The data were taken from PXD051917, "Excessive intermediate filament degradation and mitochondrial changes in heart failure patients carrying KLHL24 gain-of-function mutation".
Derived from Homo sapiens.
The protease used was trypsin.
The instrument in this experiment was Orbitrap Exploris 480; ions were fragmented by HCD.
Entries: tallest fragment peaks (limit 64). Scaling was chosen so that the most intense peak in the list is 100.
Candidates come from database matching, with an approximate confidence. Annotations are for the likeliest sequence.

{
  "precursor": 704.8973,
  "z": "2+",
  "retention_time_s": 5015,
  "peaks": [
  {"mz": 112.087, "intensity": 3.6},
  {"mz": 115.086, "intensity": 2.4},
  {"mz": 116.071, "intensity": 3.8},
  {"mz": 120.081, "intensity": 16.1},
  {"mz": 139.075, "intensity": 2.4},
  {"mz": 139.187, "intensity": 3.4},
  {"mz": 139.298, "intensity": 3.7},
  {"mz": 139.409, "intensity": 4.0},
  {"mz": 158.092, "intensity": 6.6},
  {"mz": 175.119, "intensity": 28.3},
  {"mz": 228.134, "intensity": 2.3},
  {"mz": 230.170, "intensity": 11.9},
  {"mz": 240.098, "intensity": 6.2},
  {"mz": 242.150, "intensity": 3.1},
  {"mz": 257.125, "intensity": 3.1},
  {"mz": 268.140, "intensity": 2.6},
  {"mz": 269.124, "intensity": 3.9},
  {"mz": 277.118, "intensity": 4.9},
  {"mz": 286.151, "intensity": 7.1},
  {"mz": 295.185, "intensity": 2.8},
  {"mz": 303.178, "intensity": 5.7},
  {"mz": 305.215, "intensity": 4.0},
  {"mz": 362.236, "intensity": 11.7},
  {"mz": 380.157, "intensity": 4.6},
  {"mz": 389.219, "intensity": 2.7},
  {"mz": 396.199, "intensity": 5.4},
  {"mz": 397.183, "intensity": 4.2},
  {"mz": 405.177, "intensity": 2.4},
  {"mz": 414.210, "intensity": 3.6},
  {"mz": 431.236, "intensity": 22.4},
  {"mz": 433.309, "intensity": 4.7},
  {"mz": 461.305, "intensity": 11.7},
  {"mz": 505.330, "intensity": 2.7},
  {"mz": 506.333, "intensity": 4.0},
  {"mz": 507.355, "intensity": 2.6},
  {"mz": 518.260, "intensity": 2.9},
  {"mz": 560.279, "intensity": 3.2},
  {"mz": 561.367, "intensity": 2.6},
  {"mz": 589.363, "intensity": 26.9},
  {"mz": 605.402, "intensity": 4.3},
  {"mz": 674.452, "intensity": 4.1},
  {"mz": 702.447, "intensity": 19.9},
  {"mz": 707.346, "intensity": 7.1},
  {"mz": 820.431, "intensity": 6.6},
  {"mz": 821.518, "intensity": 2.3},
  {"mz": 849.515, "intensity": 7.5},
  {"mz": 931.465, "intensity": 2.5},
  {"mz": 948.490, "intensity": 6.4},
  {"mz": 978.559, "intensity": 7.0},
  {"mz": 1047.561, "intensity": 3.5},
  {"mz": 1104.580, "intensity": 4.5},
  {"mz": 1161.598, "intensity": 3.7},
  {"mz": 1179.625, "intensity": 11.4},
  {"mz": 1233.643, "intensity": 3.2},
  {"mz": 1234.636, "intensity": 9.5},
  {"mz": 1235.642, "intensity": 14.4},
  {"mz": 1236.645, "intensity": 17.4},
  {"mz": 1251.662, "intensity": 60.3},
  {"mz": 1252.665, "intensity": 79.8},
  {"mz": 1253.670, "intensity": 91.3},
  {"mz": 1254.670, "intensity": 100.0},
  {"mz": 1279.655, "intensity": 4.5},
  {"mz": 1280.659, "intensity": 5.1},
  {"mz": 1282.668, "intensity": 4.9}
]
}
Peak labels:
175.119: y1 +R
303.178: y2 +Q
431.236: y3 +Q
560.279: y4 +E
707.346: y5 +F
820.431: y6 +L
948.490: y7 +Q
1047.561: y8 +V
362.236: b1 +(+304.21)-G
461.305: b2 +V
589.363: b3 +Q
702.447: b4 +L
849.515: b5 +F
978.559: b6 +E
158.092: y1-NH3
286.151: y2-NH3
414.210: y3-NH3
931.465: y7-NH3
433.309: a2
561.367: a3
674.452: a4
821.518: a5
389.219: internal QLF
405.177: internal FEQ
518.260: internal QLFE
112.087: imm(R-NH3)
120.081: imm(F)
305.215: cleaved tag
Putative peptide: (+304.21)-GVQLFEQQR
Est. probability: 99%
PTMs: a TMTpro tag on the N-terminus; Calculated monoisotopic mass: 1407.7795 Da; Share of listed intensity explained: 32%; Bonds covered: 8 of 8; From protein: Synaptopodin 2-like protein (SYNPO2L, Q9H987); Position in protein: 387-395; Species: Homo sapiens; Neutral mass: 1407.780 Da; Residues whose order the peaks leave open: none